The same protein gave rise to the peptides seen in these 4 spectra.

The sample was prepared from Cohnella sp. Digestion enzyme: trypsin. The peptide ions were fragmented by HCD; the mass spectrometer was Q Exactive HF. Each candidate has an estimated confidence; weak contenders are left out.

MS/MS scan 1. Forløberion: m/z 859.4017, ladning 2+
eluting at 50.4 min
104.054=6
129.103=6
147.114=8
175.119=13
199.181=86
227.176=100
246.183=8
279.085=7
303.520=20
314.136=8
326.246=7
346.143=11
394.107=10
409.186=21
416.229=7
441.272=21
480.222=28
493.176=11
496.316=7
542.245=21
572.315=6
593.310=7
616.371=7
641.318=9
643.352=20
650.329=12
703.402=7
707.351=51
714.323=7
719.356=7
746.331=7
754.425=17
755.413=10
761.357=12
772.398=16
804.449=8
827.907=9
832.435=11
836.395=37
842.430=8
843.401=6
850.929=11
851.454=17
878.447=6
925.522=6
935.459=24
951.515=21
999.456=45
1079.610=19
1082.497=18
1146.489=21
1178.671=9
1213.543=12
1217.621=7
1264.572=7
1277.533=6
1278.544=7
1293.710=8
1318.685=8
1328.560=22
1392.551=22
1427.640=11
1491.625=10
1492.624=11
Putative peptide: LIVDMM[+15.9949]YEGGLASM[+15.9949]R (99%)
Peak identities: {"imm M": 104.05, "y_1+": 175.12, "a_2+": 199.18, "b_2+": 227.18, "int(MM[+15.9949])": 279.09, "b_3+": 326.25, "int(VDM)": 346.14, "y_3+": 409.19, "y_4-CH4SO+": 416.23, "b_4+": 441.27, "y_4+": 480.22, "int(VDMM[+15.9949])": 493.18, "b_5+": 572.32, "y_5+": 593.31, "y_7-CH4SO+": 643.35, "y_6+": 650.33, "y_7+": 707.35, "b_6+": 719.36, "y_8-CH4SO+": 772.40, "y_8+": 836.40, "y_9-CH4SO+": 935.46, "y_9+": 999.46, "y_10-CH4SO+": 1082.50, "y_10+": 1146.49, "y_11+": 1277.53, "y_11+ iso1": 1278.54, "y_12-CH4SO+": 1328.56, "y_12+": 1392.55, "y_13+": 1491.63, "y_13+ iso1": 1492.62}

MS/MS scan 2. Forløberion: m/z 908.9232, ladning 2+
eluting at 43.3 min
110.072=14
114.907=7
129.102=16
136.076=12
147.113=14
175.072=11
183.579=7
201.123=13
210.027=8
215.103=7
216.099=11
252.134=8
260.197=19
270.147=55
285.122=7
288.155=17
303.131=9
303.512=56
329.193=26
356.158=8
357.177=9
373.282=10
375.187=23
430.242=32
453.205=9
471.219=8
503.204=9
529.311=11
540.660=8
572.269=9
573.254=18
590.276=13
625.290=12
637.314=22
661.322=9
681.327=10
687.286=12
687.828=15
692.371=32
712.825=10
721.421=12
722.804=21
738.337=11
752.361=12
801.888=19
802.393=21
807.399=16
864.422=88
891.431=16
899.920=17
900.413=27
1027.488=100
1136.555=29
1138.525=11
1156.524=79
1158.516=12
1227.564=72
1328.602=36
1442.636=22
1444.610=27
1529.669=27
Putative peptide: SSISNTAEYGDYVTGPR (99%)
Peak identities: {"imm Y": 136.08, "b_2+": 175.07, "int(SI)": 201.12, "int(NT)": 216.10, "b_3-H2O+": 270.15, "b_3+": 288.16, "int(SNT)": 303.13, "y_3+": 329.19, "b_4-H2O+": 357.18, "b_4+": 375.19, "y_4+": 430.24, "b_5-H2O+": 471.22, "y_5+": 529.31, "b_6-H2O+": 572.27, "b_6-NH3+": 573.25, "b_6+": 590.28, "b_7+": 661.32, "y_6+": 692.37, "y_13-H2O++": 712.83, "y_7+": 807.40, "y_8+": 864.42, "precursor-H2O++": 899.92, "precursor-NH3++": 900.41, "y_9+": 1027.49, "y_10-H2O+": 1138.53, "y_10+": 1156.52, "y_11+": 1227.56, "y_12+": 1328.60, "y_13+": 1442.64, "y_14+": 1529.67}
Probable co-eluting peptide: VDVETHGGGEDYNALLK/2 at m/z 908.94, with y_1+ 147.11, b_2+ 215.10, y_2+ 260.20, y_3+ 373.28, y_6+ 721.42, b_7+ 738.34, y_11+ 1136.56

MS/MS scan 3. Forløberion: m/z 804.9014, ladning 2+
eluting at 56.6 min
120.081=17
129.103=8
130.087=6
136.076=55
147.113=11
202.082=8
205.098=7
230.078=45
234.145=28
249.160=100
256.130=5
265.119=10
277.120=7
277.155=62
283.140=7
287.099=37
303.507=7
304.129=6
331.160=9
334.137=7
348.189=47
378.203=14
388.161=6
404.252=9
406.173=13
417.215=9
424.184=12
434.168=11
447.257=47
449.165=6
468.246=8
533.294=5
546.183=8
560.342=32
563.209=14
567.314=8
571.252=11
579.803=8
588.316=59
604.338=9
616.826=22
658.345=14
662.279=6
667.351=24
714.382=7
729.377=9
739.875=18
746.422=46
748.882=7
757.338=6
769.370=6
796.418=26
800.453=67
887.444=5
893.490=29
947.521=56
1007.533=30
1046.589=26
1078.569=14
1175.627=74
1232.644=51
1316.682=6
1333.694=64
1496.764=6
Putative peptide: NDGFEVFPVAEAVSK (99%)
Peak identities: {"imm F": 120.08, "y_1-H2O+": 129.10, "y_1-NH3+": 130.09, "y_1+": 147.11, "a_2+": 202.08, "b_2+": 230.08, "y_2+": 234.15, "b_3+": 287.10, "int(GFE)": 334.14, "y_4+": 404.25, "a_4+": 406.17, "b_4+": 434.17, "int(DGFE)": 449.17, "int(PVAEA)": 468.25, "y_5+": 533.29, "b_5-NH3+": 546.18, "b_5+": 563.21, "int(PVAEAV)": 567.31, "y_11-NH3++": 579.80, "y_11++": 588.32, "b_6+": 662.28, "y_8+": 800.45, "y_9+": 947.52, "y_10+": 1046.59, "y_11+": 1175.63}

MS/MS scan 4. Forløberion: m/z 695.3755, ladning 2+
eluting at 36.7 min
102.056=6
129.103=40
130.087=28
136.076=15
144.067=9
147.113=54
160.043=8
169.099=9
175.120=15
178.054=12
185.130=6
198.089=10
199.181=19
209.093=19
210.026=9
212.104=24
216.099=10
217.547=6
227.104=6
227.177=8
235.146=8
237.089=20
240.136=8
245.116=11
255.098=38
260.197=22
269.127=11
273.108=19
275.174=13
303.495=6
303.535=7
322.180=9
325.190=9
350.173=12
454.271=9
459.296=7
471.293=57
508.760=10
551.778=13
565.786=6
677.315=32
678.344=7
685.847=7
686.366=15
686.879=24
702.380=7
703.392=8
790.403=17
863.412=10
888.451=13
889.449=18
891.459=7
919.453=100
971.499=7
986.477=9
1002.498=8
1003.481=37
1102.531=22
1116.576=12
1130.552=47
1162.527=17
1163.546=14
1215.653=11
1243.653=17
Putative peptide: VYREEIEPNLK (99%)
Peak identities: {"imm E": 102.06, "y_1-H2O+": 129.10, "y_1-NH3+": 130.09, "imm Y": 136.08, "y_1+": 147.11, "int(EP-H2O)": 209.09, "int(PN)": 212.10, "int(EP)": 227.10, "a_2+": 235.15, "y_2+": 260.20, "int(PNL)": 325.19, "y_4-NH3+": 454.27, "y_4+": 471.29, "b_8++": 508.76, "b_9++": 565.79, "b_5+": 677.32, "precursor-H2O++": 686.37, "b_6+": 790.40, "a_7+": 891.46, "b_7+": 919.45, "y_8+": 971.50, "b_9+": 1130.55, "b_10+": 1243.65}

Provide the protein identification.
Ketol-acid reductoisomerase (NADP(+)) (ilvC, A0ABT6TK08, Cohnella hashimotonis).

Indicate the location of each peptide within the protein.
NDGFEVFPVAEAVSK (59-73), VYREEIEPNLK (89-99), LIVDMMYEGGLASMR (234-248), SSISNTAEYGDYVTGPR (249-265).

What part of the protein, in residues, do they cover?
18% of the protein: 58 of 330 residues.